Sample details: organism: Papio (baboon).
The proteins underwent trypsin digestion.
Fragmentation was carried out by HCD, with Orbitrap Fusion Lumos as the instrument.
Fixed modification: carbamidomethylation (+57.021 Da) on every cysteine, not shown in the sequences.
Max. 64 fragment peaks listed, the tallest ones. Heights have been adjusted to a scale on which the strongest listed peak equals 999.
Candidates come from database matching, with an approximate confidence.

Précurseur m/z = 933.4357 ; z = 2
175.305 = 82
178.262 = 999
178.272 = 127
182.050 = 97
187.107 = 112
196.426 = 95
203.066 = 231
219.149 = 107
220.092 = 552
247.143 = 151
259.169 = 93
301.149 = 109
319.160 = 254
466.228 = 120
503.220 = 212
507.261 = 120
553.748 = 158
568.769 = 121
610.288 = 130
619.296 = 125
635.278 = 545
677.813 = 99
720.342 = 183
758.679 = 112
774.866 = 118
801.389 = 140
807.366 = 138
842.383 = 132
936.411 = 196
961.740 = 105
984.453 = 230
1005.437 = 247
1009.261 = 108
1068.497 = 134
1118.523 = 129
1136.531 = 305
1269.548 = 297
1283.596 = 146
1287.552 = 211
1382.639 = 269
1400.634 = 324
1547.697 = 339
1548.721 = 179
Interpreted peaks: 187.107 is internal VS; 203.066 is y(2)-NH3; 219.149 is internal FV-CO; 220.092 is y(2); 247.143 is internal FV; 301.149 is y(3)-H2O; 319.160 is y(3); 466.228 is y(4); 635.278 is b(14)-H2O(2+); 801.389 is y(17)(2+); 842.383 is b(9); 984.453 is b(11); 1269.548 is b(14)-H2O; 1287.552 is b(14); 1382.639 is b(15)-H2O; 1400.634 is b(15); 1547.697 is b(16)
Suggested sequence: YTPSGHAGAAASESLFVSN
Assignment confidence: probable
Next best: none
Mods: none
Elemental formula: C81H120N22O29
Calculated mass: 1864.8592 Da
Bonds covered: 7 of 18
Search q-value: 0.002
Observed mass: 1864.857 Da
Cleavage: one end was not made by the enzyme
Order taken from the database: Y1-T2, P3-A9, S12-S14, S18-N19